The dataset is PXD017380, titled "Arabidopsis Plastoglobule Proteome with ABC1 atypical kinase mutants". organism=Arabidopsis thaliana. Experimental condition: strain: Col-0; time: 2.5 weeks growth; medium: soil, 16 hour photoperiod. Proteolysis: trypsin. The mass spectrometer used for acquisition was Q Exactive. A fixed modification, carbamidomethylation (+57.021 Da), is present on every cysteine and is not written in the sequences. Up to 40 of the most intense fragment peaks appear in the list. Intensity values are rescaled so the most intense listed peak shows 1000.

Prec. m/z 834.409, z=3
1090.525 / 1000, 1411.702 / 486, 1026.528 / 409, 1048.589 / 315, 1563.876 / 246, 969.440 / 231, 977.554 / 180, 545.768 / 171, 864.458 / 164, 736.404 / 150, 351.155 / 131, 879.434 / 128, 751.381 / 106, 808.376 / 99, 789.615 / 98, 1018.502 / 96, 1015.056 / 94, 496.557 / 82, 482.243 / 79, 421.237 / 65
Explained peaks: 751.381 y7; 879.434 y9 +AG; 1090.525 y11 +PN; 545.768 y11 2+; 736.404 b7; 864.458 b9 +GA; 977.554 b10 +L; 1048.589 b11 +A; 1411.702 b14 +M(+15.99)SE; 1026.528 y11-CH4SO
Top candidate: LISGEHVGALAM(+15.99)SEPNAGSDVVGM(+15.99)K
Chance of being right: 90%
Matched intensity: 72%; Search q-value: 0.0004; Measured neutral mass: 2500.205 Da